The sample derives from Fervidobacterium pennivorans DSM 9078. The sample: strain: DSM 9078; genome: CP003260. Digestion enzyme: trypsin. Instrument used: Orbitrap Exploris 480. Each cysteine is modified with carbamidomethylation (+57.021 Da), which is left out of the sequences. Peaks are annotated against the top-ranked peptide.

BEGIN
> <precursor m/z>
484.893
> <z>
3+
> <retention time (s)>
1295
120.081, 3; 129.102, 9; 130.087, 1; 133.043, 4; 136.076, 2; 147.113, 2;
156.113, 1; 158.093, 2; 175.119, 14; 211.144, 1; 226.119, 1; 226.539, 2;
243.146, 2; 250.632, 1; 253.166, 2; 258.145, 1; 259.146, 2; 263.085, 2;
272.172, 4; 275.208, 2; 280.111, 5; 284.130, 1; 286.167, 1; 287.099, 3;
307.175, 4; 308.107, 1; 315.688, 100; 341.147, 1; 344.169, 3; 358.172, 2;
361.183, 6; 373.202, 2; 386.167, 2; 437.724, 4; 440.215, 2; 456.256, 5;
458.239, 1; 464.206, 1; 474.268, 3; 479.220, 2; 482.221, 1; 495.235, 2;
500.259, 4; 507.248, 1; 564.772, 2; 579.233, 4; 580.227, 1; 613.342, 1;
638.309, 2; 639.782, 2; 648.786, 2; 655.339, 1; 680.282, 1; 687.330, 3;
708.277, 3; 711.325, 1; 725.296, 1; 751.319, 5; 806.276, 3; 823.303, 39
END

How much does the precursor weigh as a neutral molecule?
That works out to 1451.657 Da: (m/z − 1.00728) × 3.

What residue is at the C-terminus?
R (arginine).

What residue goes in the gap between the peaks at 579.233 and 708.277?
Here the gap is 129.044, a match for glutamate (E) with its residue mass of 129.043.

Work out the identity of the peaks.
y1+ = 175.12 | y3+ = 361.18 | y4++ = 259.15 | y5++ = 315.69 | y6++ = 373.20 | y7++ = 437.72 | y8++ = 495.24 | b2+ = 308.11 | b3+ = 464.21 | b4+ = 579.23 | b5+ = 708.28 | b6+ = 823.30 | b10++ = 639.78 | y1-NH3+ = 158.09 | y4-NH3+ = 500.26 | y4-NH3++ = 250.63 | y5-NH3+ = 613.34 | y5-NH3++ = 307.18 | y9-NH3++ = 564.77 | y10-NH3++ = 638.31 | b6-NH3+ = 806.28 | a1+ = 133.04 | a2+ = 280.11 | a5+ = 680.28 | precursor-NH3+++ = 479.22 | internal DLRA = 456.26 | immonium F = 120.08

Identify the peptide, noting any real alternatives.
CFRDEDLRADR (confidence 0.99)

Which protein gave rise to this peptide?
Aspartate--tRNA ligase (aspS, H9UEJ4), residues 214 to 224.

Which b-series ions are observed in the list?
b2, b3, b4, b5, b6 and b10.

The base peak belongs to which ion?
Identity of m/z 315.688: y5++ - the last 5 residues (LRADR), charge 2+.

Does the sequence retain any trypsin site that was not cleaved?
Missed sites: 2, after R3 and R8.